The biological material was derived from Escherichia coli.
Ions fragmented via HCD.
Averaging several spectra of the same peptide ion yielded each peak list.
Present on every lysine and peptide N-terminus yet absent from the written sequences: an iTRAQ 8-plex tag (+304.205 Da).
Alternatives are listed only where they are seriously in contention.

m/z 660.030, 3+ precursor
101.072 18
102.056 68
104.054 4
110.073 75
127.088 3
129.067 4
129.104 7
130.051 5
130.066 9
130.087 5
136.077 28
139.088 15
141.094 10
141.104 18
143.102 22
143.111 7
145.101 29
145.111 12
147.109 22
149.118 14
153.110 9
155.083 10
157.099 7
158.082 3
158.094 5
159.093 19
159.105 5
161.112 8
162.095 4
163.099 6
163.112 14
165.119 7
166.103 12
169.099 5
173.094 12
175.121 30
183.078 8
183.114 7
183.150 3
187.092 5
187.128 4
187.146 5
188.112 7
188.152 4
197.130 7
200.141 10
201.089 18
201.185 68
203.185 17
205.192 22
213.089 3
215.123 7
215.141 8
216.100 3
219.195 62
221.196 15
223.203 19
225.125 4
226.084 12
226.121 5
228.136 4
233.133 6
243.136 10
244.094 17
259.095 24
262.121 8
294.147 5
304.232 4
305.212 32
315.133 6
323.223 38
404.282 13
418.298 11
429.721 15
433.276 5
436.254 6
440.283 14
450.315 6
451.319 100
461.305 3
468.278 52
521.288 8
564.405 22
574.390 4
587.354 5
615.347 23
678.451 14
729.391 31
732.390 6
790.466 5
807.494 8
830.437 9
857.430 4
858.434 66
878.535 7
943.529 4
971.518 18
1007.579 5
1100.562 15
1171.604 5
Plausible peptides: {"YFNELEAENIK": "firm, 99%"}
Modifications: only the fixed ones
Theoretical neutral mass: 1977.0669 Da
Bonds covered: 10 of 10
Taxon: Escherichia coli
Residues the ladder does not order: none
Assigned peaks: 451.319 is y1 | 102.056 is immonium E | 858.434 is b4 | 468.278 is b1 | 305.212 is intact tag | 729.391 is b3 | 136.077 is immonium Y | 615.347 is b2 | 564.405 is y2 | 971.518 is b5 | 1100.562 is b6 | 678.451 is y3 | 440.283 is a1 | 830.437 is a4 | 807.494 is y4 | 878.535 is y5 | 315.133 is internal AEN | 1171.604 is b7 | 790.466 is y4-NH3 | 587.354 is a2 | 1007.579 is y6 | 943.529 is a5